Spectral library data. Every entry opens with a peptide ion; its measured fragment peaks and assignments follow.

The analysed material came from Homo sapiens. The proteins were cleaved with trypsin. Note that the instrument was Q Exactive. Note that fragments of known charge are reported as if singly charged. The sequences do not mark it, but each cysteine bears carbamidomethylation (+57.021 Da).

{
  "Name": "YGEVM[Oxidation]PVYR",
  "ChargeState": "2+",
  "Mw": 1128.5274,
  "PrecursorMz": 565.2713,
  "m_z": [136.077, 534.307, 902.478, 617.345, 221.094, 716.414, 193.098, 175.120, 350.137, 681.344, 845.457, 678.347, 966.481, 321.158, 517.282, 120.082, 780.414, 912.447, 166.088, 590.322, 187.072, 286.142, 577.299, 148.077, 197.130, 338.184, 827.450, 207.114, 183.114, 169.135, 201.125, 247.112, 532.299, 884.467, 825.407, 830.459, 158.093, 600.320, 154.051, 147.045, 229.121, 437.256, 129.103, 235.076, 612.353, 456.259, 474.276, 147.114, 360.194, 240.136, 421.211, 290.117, 280.168, 476.253, 308.126, 909.456, 311.109, 235.109, 159.078, 683.384, 533.279, 166.054, 141.067, 948.469],
  "y": [999, 586, 437, 329, 297, 248, 231, 189, 159, 143, 130, 90, 83, 81, 80, 72, 62, 62, 57, 53, 53, 52, 52, 50, 50, 47, 47, 44, 41, 41, 38, 34, 34, 34, 32, 32, 28, 27, 25, 25, 24, 23, 22, 20, 20, 19, 18, 18, 18, 17, 17, 17, 16, 16, 16, 16, 15, 15, 15, 15, 15, 14, 14, 14],
  "ion": ["immonium Y", "y4", "y8-CH4SO", "y5-CH4SO", "b2", "y6-CH4SO", "a2", "y1", "b3", "y5", "y7-CH4SO", "", "y8", "y2-NH3", "y4-NH3", "", "y6", "", "", "", "internal GE", "internal GEV", "", "", "internal PV", "y2", "", "", "", "internal PV-CO", "internal EV-CO", "internal VM[Oxidation]", "", "", "", "", "y1-NH3", "", "", "", "internal EV", "y3", "", "", "", "", "", "", "internal PVY", "", "", "", "", "", "", "y7", "", "", "internal GE-CO", "", "precursor-CH4SO^2", "", "", "y8-H2O"]
}
Confidence: 0.99

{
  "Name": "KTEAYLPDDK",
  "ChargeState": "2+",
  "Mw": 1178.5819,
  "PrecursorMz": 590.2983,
  "m_z": [129.103, 136.077, 474.222, 262.141, 175.120, 147.114, 130.087, 143.119, 274.189, 328.116, 226.120, 171.114, 302.137, 120.082, 185.093, 714.330, 213.089, 201.088, 456.208, 129.067, 265.120, 742.360, 251.152, 587.307, 827.404, 155.082, 231.099, 684.320, 377.169, 364.154, 158.093, 255.147, 242.151, 171.078, 676.348, 244.167, 683.318, 197.130, 301.131, 1011.521, 249.100, 223.157, 593.298, 159.078, 141.103, 467.179, 244.094, 133.044, 200.104, 212.141, 173.093, 199.073, 215.140, 209.093, 815.366, 127.087, 151.087, 219.081, 940.480, 157.098, 181.062, 1051.510, 769.400, 212.105],
  "y": [999, 883, 817, 449, 413, 363, 314, 179, 152, 152, 151, 145, 141, 139, 138, 126, 123, 117, 114, 113, 111, 102, 102, 100, 99, 98, 97, 95, 94, 93, 92, 90, 88, 88, 87, 81, 76, 69, 69, 69, 67, 64, 64, 61, 60, 60, 59, 58, 58, 58, 57, 57, 57, 57, 56, 55, 55, 55, 54, 54, 53, 53, 52, 52],
  "ion": ["y1-H2O", "immonium Y", "y4", "y2", "", "y1", "y1-NH3", "", "", "internal PDD", "", "", "internal TEA", "", "", "", "", "", "y4-H2O", "", "", "", "", "y5", "", "", "", "", "y3", "internal EAY", "", "", "", "", "", "", "", "", "", "", "", "", "b5", "", "", "", "", "", "", "b2-H2O", "", "", "", "", "", "", "", "", "", "", "", "y9", "", ""]
}
Confidence: 0.99